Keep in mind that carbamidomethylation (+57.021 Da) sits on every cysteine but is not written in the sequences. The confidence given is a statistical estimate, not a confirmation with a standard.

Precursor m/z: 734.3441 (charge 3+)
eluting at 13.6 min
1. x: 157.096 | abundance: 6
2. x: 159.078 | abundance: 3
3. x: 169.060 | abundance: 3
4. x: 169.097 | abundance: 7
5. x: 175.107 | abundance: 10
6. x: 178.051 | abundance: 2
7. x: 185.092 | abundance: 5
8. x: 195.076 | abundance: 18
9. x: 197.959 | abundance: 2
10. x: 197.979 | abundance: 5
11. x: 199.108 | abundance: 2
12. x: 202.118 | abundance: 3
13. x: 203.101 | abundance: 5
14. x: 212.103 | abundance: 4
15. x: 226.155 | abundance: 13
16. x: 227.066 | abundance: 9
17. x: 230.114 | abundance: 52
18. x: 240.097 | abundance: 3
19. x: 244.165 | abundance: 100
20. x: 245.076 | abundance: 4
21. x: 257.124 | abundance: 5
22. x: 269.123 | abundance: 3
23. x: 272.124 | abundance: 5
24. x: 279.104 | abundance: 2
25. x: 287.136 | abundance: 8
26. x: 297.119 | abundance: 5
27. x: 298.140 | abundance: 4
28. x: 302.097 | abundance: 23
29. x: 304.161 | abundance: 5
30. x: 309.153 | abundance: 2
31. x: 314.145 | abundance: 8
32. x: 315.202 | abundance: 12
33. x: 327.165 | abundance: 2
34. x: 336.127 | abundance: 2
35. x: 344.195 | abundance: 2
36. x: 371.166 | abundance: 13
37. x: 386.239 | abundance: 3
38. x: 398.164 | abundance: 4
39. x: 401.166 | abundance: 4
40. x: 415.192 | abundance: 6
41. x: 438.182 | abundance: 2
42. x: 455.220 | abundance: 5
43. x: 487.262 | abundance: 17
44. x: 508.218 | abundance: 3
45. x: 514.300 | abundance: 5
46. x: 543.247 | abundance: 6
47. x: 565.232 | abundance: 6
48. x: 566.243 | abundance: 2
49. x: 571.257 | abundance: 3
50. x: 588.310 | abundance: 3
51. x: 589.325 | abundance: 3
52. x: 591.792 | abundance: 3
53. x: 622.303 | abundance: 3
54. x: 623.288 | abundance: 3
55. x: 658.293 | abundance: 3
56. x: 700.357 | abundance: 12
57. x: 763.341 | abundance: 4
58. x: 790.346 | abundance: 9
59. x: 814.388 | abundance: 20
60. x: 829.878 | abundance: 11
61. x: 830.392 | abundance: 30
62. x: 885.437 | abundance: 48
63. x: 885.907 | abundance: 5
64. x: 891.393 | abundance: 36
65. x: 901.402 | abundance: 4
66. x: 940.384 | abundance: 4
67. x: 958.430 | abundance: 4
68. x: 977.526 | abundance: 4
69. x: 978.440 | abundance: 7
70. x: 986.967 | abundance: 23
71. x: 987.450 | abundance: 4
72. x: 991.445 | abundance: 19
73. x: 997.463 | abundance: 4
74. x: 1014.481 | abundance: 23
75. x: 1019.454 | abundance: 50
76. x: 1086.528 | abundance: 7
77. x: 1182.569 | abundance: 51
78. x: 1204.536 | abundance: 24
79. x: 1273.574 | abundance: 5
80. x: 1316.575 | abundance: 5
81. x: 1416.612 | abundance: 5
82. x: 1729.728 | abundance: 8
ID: no reliable match

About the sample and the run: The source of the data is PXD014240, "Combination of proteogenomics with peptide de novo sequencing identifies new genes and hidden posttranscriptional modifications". The sample comes from Sordaria macrospora. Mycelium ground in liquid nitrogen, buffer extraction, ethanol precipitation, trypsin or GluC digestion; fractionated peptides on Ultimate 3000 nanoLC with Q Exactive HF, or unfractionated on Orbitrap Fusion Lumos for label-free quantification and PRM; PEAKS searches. Experimental condition: strain: R19027 (wild type); genotype: wild type; genome: PRJNA391581; material: mycelium; time: 7 days; medium: BMM liquid medium; method: trypsin digestion, pH 8. Peptides were generated by digestion with trypsin.